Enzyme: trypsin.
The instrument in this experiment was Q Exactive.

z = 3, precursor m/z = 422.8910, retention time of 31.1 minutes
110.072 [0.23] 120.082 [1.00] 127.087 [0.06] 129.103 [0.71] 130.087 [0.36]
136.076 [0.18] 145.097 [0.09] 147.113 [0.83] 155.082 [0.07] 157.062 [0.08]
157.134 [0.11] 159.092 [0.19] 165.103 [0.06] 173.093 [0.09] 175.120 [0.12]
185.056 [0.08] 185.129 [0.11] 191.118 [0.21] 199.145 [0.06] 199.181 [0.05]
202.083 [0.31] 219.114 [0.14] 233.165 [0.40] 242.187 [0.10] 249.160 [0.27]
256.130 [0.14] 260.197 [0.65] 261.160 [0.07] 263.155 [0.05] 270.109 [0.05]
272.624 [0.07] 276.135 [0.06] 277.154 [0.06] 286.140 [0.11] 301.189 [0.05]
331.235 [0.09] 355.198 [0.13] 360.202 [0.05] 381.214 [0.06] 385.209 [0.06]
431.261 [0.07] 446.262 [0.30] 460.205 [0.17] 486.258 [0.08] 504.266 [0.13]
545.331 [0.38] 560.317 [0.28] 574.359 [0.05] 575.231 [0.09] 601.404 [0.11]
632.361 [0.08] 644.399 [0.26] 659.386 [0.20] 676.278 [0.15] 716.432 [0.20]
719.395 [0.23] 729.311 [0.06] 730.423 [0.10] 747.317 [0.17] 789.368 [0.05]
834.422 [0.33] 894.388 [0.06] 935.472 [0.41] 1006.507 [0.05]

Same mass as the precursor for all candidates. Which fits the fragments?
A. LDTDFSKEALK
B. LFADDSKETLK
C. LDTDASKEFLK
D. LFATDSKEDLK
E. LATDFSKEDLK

D; LFATDSKEDLK. The number of matched b and y ions is 3 for A, 5 for B, 2 for C, 10 for D and 7 for E.

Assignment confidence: 0.99
Fragment ions: Imm-F (120.082) | y1 (147.113) | y1-H2O (129.103) | y2 (260.197) | y8 (935.472) | a2 (233.165) | y1-NH3 (130.087) | y7 (834.422) | y6 (719.395) | int. FA-CO (191.118) | int. DSKE (460.205) | int. FA (219.114) | y4 (504.266) | y2-H2O (242.187) | int. AT-CO (145.097) | int. AT (173.093) | y5 (632.361) | y4-H2O (486.258) | b2 (261.160) | int. AT-H2O (155.082) | y6(2+) (360.202) | y9 (1006.507)
Likely also present: SNVVDAIK [z=2] - b2 (202.083) | y3 (331.235) | y4 (446.262) | y5 (545.331) | y6 (644.399)